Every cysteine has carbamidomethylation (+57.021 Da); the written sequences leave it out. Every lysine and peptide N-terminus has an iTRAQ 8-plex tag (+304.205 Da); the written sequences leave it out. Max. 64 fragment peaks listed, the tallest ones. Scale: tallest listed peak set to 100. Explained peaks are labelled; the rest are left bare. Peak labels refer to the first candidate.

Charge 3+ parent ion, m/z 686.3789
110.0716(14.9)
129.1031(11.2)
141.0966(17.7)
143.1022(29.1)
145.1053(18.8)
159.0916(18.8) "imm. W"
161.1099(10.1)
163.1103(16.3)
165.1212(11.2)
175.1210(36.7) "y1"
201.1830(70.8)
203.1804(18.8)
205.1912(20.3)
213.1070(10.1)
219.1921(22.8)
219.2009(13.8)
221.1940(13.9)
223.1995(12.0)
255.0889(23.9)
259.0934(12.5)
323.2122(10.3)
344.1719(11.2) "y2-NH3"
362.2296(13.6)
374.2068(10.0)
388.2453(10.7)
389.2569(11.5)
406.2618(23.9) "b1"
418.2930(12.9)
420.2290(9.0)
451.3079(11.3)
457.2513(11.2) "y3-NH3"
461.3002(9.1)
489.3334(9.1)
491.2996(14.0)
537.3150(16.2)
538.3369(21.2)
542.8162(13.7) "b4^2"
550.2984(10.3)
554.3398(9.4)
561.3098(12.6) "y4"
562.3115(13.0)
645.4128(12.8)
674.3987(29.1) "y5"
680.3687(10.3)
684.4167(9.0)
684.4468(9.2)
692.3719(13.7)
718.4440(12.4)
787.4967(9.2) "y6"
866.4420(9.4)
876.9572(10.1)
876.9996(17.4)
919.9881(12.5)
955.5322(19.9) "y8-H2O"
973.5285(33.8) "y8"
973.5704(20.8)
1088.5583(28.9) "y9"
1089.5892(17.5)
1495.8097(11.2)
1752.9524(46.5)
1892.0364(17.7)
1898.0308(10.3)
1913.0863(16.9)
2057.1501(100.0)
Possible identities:
1. TMKDEGIISLWR - 0.99
Precursor mass error: -21.9 ppm; Matched intensity: 22%; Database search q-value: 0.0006

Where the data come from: The sample was obtained from Arachis hypogaea. The sample: run type: fraction series; material: shell; extract: high-pH reversed-phase peptide fraction; itraq channels: mixed treatment conditions. Digestion of the proteins employed trypsin. Analysis was carried out on TripleTOF 5600.